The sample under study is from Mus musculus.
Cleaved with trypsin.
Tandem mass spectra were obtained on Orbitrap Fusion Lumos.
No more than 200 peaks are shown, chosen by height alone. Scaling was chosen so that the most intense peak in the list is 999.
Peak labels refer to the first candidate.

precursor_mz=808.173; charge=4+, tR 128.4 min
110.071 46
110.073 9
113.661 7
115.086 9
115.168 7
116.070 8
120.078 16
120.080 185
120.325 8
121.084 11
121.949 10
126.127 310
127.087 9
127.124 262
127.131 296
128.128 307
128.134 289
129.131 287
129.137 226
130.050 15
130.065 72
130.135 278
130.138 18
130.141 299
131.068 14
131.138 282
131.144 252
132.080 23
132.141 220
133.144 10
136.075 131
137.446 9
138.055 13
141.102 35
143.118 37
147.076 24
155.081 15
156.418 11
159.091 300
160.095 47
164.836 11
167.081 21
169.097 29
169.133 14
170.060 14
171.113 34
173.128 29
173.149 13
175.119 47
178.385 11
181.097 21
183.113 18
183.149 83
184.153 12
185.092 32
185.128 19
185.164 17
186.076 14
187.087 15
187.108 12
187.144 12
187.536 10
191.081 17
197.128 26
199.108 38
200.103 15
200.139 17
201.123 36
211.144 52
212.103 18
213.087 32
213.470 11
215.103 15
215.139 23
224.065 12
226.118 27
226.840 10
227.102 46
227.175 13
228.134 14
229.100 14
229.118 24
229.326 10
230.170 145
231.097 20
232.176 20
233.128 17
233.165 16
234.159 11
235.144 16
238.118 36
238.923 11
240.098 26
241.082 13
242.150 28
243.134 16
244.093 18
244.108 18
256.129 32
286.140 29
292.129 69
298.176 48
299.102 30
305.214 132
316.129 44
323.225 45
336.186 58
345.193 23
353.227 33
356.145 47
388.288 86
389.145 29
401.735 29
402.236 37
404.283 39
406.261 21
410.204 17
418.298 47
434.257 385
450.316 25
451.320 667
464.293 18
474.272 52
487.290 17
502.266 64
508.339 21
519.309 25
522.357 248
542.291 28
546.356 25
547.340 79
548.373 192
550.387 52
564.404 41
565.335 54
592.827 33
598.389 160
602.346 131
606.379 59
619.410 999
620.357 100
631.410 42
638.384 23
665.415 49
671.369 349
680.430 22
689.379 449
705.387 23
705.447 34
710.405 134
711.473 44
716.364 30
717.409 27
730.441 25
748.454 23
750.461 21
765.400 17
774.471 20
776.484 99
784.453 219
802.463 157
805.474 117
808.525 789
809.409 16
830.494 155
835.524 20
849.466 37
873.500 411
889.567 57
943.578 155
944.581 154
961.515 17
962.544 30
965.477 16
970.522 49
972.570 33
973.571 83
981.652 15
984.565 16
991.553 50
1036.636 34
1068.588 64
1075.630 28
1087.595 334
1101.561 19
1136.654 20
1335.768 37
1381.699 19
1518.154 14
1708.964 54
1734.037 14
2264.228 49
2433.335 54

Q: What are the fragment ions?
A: 619.410 [y3]; 451.320 [y1]; 689.379 [b4]; 873.500 [b6]; 434.257 [b1]; 671.369 [b4-H2O]; 1087.595 [b8]; 126.127 [reporter]; 128.128 [reporter]; 159.091 [immonium W]; 130.141 [reporter]; 127.131 [reporter]; 128.134 [reporter]; 129.131 [reporter]; 131.138 [reporter]; 130.135 [reporter]; 127.124 [reporter]; 131.144 [reporter]; 522.357 [y2]; 129.137 [reporter]; 132.141 [reporter]; 784.453 [b5-H2O]; 120.080 [immonium F]; 802.463 [b5]; 305.214 [cleaved tag]; 602.346 [b3]; 136.075 [immonium Y]; 805.474 [y5]; 183.149 [int PL-CO]; 292.129 [int SGF]; 502.266 [int PLSGF]; 211.144 [int PL]; 991.553 [y6]; 298.176 [int PLS]; 160.095 [immonium W isotope]; 227.102 [int EP]; 199.108 [int EP-CO]; 143.118 [int AV-CO]; 201.123 [int SI]; 238.118 [int PAS-H2O]; 141.102 [int PA-CO]; 171.113 [int AV]; 972.570 [b7]; 213.087 [int DP]; 185.092 [int DP-CO]; 256.129 [int PAS]; 169.097 [int PA]; 286.140 [int AVD]; 173.128 [int SI-CO]; 389.145 [int WSD]; 730.441 [y4-H2O]; 748.454 [y4]; 406.261 [a1]; 774.471 [a5]; 185.128 [int IA]; 183.113 [int SI-H2O]; 244.108 [int WG]; 130.138 [reporter]; 215.103 [int VD]; 184.153 [int PL-CO isotope]; 187.108 [int VD-CO]; 121.084 [immonium F isotope]; 133.144 [reporter]

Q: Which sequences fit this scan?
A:
1) [+304.2071]-EPASIAVDPLSGFVYWSDWGEPAK[+304.2071], probability 0.99
Likely co-fragmented peptide: [+304.2071]-VSEPLLWELFLQAGPVVNTHM[+15.9949]PK[+304.2071] (4+), giving 548.373 [y2]; 620.357 [b3]; 717.409 [b4]; 830.494 [b5]; 943.578 [b6]